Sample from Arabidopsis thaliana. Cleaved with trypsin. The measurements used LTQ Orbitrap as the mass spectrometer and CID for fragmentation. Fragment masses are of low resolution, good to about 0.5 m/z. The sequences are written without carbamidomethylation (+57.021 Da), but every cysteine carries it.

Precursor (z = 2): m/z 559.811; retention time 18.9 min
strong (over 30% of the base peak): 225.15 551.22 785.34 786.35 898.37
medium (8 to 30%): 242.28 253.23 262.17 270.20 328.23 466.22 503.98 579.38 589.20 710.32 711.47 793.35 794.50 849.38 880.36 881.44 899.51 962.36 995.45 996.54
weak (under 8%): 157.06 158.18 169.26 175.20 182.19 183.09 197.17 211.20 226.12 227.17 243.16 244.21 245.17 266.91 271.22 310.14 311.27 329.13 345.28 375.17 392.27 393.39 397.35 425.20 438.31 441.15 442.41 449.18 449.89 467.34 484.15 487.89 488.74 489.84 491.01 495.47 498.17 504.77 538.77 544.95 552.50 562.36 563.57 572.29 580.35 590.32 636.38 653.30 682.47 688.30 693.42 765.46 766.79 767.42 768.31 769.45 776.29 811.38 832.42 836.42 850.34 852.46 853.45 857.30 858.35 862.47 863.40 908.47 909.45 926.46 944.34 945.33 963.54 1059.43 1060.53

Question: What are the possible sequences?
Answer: RIPVIMM[+15.9949]SR
Estimated confidence: fairly high
Close rivals: RIPVIM[+15.9949]MSR [very low]

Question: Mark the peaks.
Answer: [(157.06, "y1-H2O"), (175.20, "y1"), (242.28, "a2"), (245.17, "y2-NH3"), (253.23, "b2-NH3"), (262.17, "y2"), (270.20, "b2"), (425.20, "y7^2"), (449.18, "b4-NH3"), (466.22, "b4"), (467.34, "b4 iso1"), (551.22, "precursor-H2O^2"), (562.36, "b5-NH3"), (579.38, "b5"), (580.35, "b5 iso1"), (653.30, "y5"), (693.42, "b6-NH3"), (710.32, "b6"), (711.47, "b6 iso1"), (832.42, "y7-NH3"), (849.38, "y7"), (850.34, "y7 iso1"), (962.36, "y8"), (963.54, "y8 iso1")]

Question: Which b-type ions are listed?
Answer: b2, b4, b5 and b6.

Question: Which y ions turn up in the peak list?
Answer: y1, y2, y5, y7 and y8.

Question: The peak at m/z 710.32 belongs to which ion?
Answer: Peak at m/z 710.32, assigned b6: the first 6 residues (RIPVIM), charge 1+.